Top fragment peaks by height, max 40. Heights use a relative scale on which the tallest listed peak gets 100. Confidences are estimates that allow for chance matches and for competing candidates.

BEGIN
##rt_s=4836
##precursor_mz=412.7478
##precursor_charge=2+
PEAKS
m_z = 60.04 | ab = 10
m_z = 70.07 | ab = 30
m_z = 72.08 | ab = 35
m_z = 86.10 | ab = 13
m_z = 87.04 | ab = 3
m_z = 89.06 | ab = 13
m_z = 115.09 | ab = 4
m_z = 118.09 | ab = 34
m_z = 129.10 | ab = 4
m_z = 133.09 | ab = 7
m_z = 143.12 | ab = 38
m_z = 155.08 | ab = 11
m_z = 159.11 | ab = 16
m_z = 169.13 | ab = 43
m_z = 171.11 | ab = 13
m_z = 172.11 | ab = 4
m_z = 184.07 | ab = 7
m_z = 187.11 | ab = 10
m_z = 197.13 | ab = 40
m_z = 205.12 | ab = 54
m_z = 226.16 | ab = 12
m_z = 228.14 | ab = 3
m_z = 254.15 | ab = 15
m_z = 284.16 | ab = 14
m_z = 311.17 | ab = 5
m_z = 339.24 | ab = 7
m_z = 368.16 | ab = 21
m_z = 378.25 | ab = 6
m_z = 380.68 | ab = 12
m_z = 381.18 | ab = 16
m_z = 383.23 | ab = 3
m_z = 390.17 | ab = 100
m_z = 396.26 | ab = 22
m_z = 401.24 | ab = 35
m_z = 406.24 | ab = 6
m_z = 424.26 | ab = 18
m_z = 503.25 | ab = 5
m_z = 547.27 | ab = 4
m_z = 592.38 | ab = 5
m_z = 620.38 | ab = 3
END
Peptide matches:
- GLGPVPVSV [confident, 98%]
Theoretical neutral mass: 823.4804 Da; Bond coverage: 5 of 8; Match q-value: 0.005; From protein: Plexin-A2 (PLXNA2, O75051); Measured neutral mass: 823.481 Da; Order taken from the database: G1-L2, P4-V5, P6-V7
Fragment ions: 60.04 (S immonium) | 70.07 (P immonium) | 72.08 (V immonium) | 86.10 (L/I immonium) | 118.09 (y1) | 143.12 (a2) | 155.08 (GP internal) | 169.13 (PV-CO internal) | 171.11 (b2) | 187.11 (y2-H2O) | 197.13 (PV internal) | 205.12 (y2) | 228.14 (b3) | 254.15 (GPV internal) | 284.16 (PVS internal) | 383.23 (y4-H2O) | 396.26 (a5) | 401.24 (y4) | 406.24 (b5-H2O) | 424.26 (b5) | 592.38 (a7) | 620.38 (b7)

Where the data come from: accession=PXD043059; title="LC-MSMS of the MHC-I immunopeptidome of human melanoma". The origin of the sample is Homo sapiens. Sample details: extract: MHC class I immunoprecipitated peptides. Sample preparation did not include digestion with a protease. Measurements were performed with orbitrap as the instrument.